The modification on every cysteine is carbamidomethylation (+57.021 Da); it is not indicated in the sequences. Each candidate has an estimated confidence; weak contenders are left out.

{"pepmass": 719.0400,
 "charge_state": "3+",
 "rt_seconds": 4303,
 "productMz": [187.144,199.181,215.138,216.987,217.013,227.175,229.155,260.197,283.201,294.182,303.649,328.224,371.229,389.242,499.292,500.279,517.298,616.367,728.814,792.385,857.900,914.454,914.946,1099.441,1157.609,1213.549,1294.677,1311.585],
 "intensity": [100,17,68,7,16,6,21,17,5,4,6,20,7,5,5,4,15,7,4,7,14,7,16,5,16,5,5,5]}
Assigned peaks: 187.144 [a2]; 199.181 [internal-LI-CO]; 215.138 [b2]; 227.175 [internal-LI]; 260.197 [y2]; 328.224 [b3]; 371.229 [y3-H2O]; 389.242 [y3]; 499.292 [y4-H2O]; 500.279 [y4-NH3]; 517.298 [y4]; 616.367 [y5]; 792.385 [y14^2+]; 857.900 [y15^2+]; 914.454 [y16^2+]; 1157.609 [y10]; 1294.677 [y11]
Proposed sequence: TLIIMSDSHGDQQIVQEIK (very strong)
Modified residues: none; Precursor error: -0.4 ppm; Share of listed intensity explained: 78%; Measured neutral mass: 2154.098 Da; Order not shown by the fragments: T1-L2, S6-S8, G10-I14, I18-K19

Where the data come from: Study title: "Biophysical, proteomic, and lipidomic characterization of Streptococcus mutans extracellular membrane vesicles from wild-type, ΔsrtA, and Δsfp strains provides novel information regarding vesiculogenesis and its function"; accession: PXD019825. The analysed material came from Streptococcus mutans serotype C. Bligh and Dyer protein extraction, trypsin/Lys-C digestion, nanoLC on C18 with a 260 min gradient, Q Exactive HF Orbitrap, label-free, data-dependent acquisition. Recorded for this sample: material: cytoplasmic membrane; medium: Terleckyj defined medium; genotype: sfp deletion. Peptides were generated by digestion with trypsin. Run on Q Exactive HF.